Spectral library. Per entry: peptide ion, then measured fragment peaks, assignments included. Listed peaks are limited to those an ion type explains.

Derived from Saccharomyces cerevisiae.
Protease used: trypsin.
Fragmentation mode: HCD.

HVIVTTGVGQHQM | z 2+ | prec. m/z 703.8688
  (110.072 | 999) = Imm-H
  (209.140 | 935) = a2
  (237.136 | 898) = b2
  (260.109 | 80) = y2-H2O
  (266.125 | 146) = int. QH
  (332.210 | 319) = b3-H2O
  (350.219 | 223) = b3
  (415.179 | 160) = y3
  (600.257 | 154) = y5
  (756.349 | 97) = y7
  (857.396 | 81) = y8
  (958.447 | 190) = y9
  (1057.514 | 153) = y10
  (1170.597 | 350) = y11
Est. probability: 99%

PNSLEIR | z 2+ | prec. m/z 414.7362
  (112.087 | 60) = Imm-R-NH3
  (158.093 | 123) = y1-NH3
  (175.120 | 958) = y1
  (184.109 | 102) = a2
  (212.105 | 208) = b2
  (271.178 | 419) = y2-NH3
  (288.204 | 647) = y2
  (299.138 | 67) = b3
  (417.247 | 174) = y3
  (530.332 | 114) = y4
  (617.365 | 576) = y5
  (713.397 | 79) = y6-H2O
  (714.381 | 303) = y6-NH3
  (731.407 | 999) = y6
Est. probability: 99%

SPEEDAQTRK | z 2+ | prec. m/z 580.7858
  (129.102 | 999) = y1-H2O
  (147.114 | 187) = y1
  (157.098 | 498) = a2
  (185.093 | 359) = b2
  (314.136 | 197) = b3
  (537.270 | 674) = y9++
  (603.359 | 281) = y5
  (718.391 | 508) = y6
  (847.430 | 537) = y7
  (976.481 | 656) = y8
Est. probability: 99%